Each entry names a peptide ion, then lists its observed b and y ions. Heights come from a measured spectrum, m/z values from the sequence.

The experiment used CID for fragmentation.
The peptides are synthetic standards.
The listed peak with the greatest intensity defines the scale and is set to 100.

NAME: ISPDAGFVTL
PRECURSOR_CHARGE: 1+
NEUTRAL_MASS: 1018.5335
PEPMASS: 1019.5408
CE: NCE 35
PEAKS
• 484.240 1.00 [b5]
• 541.262 3.00 [b6]
• 607.345 4.00 [y6]
• 688.330 25.00 [b7]
• 787.398 75.00 [b8]
• 819.425 100.00 [y8]
• 888.446 31.01 [b9]
• 906.457 4.00 [y9]

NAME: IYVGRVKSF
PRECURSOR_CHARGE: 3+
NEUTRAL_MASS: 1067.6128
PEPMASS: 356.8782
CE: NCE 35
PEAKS
• 277.155 12.00 [b2]
• 347.206 3.00 [y6(2+)]
• 396.740 100.00 [y7(2+)]
• 478.272 89.99 [y8(2+)]

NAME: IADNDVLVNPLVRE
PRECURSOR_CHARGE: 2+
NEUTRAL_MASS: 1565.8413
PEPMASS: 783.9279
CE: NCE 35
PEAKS
• 304.162 9.00 [y2]
• 403.230 5.00 [y3]
• 414.198 2.00 [b4]
• 516.314 2.00 [y4]
• 529.225 5.00 [b5]
• 613.367 49.00 [y5]
• 628.294 11.00 [b6]
• 691.867 7.00 [y12(2+)]
• 710.401 16.00 [b13(2+)]
• 727.410 100.00 [y6]
• 741.378 8.00 [b7]
• 826.478 43.99 [y7]
• 840.446 18.99 [b8]
• 939.562 68.02 [y8]
• 954.489 14.00 [b9]
• 1038.631 15.00 [y9]
• 1051.542 2.00 [b10]
• 1153.658 9.00 [y10]
• 1164.626 3.00 [b11]
• 1263.694 8.00 [b12]
• 1267.700 2.00 [y11]
• 1382.727 4.00 [y12]